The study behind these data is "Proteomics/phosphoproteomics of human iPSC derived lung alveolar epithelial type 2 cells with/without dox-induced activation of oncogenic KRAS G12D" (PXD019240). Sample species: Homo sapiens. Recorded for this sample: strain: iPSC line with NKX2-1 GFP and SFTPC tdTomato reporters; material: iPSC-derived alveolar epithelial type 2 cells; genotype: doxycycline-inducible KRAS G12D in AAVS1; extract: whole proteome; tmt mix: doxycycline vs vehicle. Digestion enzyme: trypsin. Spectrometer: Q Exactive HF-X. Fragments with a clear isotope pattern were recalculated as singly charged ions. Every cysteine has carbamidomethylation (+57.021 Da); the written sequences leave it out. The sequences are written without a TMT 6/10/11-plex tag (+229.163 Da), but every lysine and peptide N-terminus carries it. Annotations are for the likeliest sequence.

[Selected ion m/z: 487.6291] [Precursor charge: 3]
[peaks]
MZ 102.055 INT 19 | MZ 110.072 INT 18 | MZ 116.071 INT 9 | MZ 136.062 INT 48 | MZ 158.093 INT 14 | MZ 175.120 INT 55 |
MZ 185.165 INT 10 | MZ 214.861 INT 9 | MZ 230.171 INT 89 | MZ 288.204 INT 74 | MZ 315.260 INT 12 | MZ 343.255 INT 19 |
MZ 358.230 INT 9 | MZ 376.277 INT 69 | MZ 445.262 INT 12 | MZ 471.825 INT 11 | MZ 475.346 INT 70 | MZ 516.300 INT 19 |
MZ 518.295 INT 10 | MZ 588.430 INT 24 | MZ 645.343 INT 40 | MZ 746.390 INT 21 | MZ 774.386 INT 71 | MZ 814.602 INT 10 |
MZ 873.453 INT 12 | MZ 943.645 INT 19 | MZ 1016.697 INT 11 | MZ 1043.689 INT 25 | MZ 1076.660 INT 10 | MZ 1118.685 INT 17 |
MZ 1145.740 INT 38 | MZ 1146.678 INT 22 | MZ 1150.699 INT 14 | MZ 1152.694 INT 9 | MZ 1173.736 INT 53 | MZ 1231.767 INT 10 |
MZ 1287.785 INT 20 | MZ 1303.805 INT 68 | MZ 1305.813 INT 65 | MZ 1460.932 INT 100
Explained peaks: [(230.17, "intact tag"), (774.39, "b5"), (475.35, "y2"), (376.28, "y1"), (645.34, "b4"), (588.43, "y3"), (746.39, "a5"), (102.06, "Imm-E"), (516.30, "b3"), (445.26, "b2"), (873.45, "b6"), (358.23, "b1")]
First choice: QSAEEVIVK
Match confidence: confident
Calculated mass: 1459.8652 Da; Precursor mass error: +0.2 ppm; Intensity explained: 37%; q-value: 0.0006; Species: Homo sapiens; Neutral mass: 1459.865 Da